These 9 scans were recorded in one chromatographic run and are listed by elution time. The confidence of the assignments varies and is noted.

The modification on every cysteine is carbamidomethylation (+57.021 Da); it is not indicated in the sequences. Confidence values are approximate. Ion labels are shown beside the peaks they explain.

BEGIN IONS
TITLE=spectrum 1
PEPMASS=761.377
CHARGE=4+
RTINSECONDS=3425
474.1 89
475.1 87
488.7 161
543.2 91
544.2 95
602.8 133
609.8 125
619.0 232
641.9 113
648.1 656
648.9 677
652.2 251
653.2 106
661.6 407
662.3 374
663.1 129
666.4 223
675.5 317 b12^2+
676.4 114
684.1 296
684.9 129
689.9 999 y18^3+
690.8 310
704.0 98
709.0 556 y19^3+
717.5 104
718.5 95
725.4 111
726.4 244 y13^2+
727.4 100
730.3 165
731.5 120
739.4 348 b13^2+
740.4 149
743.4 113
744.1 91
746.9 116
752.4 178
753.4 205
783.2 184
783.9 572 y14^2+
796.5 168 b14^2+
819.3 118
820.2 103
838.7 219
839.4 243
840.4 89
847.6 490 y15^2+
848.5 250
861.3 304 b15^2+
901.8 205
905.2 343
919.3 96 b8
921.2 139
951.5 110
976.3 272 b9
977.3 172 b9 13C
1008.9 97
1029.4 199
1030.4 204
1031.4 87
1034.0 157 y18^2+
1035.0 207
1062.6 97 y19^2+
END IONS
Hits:
* MHLSATDYGPYLQNEPSPLHTTTLVEK [90%]
Theoretical neutral mass: 3041.4804 Da; Bond coverage: 6 of 26; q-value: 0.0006

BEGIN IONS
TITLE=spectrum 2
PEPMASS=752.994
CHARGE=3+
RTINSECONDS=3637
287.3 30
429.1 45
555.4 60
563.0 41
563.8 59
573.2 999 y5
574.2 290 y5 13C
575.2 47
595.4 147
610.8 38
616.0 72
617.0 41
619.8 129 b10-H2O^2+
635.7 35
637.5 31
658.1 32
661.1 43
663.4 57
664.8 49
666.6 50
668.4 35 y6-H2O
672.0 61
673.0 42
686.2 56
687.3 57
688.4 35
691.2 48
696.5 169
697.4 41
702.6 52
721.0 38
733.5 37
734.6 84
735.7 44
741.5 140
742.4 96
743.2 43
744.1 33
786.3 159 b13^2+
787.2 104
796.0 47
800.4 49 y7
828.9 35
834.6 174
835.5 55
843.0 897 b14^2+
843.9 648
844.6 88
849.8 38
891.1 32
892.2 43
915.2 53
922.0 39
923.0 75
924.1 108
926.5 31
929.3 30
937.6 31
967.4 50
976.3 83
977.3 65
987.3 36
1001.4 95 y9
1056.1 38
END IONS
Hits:
* ECQCFAMESISNNIPSVDR [90%]
Theoretical neutral mass: 2255.9609 Da; Bond coverage: 4 of 18; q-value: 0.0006

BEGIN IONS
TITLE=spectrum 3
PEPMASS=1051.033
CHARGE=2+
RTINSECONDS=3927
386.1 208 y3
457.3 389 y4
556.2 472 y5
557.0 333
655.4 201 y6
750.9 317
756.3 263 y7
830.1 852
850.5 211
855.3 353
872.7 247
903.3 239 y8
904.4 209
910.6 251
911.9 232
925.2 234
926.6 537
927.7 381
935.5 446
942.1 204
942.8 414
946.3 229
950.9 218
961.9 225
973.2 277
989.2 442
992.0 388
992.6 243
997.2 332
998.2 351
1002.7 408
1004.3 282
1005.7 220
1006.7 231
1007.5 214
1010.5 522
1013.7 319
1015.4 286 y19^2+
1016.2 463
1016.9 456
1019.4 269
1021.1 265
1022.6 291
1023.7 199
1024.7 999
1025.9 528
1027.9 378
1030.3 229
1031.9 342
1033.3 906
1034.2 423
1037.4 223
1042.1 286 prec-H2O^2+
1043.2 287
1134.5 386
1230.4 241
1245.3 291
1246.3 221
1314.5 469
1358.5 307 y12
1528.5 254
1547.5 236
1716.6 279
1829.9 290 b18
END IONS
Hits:
* AGELTAAELDNLM(ox)TVVANPR [99%]
Theoretical neutral mass: 2100.0521 Da; Bond coverage: 9 of 19; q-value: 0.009

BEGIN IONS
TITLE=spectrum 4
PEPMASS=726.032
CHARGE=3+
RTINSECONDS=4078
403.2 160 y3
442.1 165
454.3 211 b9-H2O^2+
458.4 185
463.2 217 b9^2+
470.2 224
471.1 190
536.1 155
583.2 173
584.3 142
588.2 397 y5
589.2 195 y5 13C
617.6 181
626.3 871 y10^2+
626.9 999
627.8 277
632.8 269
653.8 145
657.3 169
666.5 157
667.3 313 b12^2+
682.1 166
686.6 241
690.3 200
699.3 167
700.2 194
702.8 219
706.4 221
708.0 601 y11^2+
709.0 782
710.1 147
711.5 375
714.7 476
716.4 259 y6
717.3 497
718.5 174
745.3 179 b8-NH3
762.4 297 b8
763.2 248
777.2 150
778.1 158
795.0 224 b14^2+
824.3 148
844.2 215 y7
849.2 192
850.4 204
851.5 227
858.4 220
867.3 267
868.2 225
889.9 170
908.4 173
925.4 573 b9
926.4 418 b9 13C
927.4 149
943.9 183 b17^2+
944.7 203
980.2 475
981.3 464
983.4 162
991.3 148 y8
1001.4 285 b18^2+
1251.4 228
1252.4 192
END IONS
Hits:
* (pyro)-QIGVNGPIYPYFQQGQLDR [90%]
Theoretical neutral mass: 2175.0749 Da; Bond coverage: 9 of 18; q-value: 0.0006

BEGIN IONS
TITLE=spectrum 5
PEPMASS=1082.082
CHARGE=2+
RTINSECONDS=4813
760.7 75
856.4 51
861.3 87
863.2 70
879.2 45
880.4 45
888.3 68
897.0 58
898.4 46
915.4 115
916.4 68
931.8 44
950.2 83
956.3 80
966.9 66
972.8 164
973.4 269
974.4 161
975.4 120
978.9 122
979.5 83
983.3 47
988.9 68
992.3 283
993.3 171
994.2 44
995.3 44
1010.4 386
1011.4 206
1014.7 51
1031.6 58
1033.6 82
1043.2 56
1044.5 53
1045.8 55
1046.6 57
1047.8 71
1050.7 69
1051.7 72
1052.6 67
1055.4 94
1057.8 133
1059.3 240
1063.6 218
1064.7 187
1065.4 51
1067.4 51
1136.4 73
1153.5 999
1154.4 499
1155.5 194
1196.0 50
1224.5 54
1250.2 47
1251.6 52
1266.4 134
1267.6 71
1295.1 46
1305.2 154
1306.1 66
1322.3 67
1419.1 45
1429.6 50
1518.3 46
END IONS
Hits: not identified

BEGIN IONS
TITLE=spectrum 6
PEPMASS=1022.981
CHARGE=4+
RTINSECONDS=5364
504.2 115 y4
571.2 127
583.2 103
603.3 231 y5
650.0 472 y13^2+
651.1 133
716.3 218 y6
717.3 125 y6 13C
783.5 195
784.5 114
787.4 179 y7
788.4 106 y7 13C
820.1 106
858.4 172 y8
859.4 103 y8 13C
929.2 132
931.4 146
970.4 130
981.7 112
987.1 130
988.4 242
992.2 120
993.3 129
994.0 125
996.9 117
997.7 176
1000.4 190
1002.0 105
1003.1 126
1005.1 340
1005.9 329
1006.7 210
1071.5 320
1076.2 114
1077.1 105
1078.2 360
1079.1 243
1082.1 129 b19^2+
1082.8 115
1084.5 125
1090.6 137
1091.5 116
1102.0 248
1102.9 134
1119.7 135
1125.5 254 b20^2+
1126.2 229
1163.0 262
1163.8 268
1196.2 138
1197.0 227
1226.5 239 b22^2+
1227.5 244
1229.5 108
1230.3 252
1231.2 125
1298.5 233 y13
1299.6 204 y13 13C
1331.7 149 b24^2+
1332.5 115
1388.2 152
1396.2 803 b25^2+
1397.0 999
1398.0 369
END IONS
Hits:
* AATSGQAFPQCVFDHWDMLSSDPLEPGSQAAAIVTDIR [90%]
Theoretical neutral mass: 4087.9044 Da; Bond coverage: 10 of 37; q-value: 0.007

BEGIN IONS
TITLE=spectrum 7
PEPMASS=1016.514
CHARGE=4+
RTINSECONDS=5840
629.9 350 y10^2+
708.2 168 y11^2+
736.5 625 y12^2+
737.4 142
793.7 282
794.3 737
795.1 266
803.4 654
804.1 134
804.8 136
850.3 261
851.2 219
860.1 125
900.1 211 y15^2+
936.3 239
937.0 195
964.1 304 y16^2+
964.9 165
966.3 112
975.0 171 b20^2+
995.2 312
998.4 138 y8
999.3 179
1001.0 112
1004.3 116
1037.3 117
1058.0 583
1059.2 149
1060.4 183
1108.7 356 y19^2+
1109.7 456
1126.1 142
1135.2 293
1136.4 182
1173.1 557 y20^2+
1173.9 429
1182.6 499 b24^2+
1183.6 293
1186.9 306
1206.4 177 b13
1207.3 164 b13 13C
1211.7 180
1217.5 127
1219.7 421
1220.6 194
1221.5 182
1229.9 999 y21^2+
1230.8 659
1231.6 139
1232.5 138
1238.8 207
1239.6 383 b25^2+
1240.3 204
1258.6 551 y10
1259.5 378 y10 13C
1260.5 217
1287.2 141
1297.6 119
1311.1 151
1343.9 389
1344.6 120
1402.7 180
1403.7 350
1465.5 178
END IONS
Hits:
* TDAEGGFGSDVVATANILETSTQVIDGRPYYFVTVLTR [90%]
Theoretical neutral mass: 4062.0222 Da; Bond coverage: 13 of 37; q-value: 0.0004

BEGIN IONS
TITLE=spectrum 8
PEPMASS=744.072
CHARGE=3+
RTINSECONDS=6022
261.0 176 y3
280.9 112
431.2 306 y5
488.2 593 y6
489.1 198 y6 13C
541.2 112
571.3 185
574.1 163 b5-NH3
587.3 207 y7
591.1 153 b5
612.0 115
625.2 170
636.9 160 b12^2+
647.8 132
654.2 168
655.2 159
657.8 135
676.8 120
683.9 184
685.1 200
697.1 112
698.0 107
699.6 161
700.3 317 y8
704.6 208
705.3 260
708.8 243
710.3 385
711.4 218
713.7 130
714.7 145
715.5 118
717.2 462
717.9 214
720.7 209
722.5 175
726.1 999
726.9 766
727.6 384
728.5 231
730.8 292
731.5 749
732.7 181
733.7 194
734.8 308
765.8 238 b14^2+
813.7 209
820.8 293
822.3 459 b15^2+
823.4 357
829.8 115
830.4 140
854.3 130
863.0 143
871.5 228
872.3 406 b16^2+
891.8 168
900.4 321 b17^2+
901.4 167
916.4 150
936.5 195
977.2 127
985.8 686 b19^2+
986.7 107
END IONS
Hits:
* QLDYAPATISVLEEIVGAVGGK [90%]
Theoretical neutral mass: 2229.1893 Da; Bond coverage: 7 of 21; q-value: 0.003

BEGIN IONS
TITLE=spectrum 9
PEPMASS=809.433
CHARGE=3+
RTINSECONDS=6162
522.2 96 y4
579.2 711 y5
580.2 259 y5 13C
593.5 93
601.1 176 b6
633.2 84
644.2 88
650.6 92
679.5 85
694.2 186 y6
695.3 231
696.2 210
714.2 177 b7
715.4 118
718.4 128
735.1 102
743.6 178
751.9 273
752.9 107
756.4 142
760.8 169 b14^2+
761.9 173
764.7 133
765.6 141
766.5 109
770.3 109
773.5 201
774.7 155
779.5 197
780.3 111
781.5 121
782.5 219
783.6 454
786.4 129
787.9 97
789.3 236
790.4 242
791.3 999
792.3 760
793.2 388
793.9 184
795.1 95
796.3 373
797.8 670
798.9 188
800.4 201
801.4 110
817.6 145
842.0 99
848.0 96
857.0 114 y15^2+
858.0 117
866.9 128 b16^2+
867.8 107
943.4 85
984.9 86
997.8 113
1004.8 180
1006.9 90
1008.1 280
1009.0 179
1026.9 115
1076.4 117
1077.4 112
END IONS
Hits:
* ATSDLLLVQSDLYTLVDGFVTR [90%]
Theoretical neutral mass: 2425.2741 Da; Bond coverage: 6 of 21; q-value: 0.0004

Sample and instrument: Digestion: trypsin. Frag. method: CID. Fragments were measured at unit resolution, so match them within 0.5 m/z.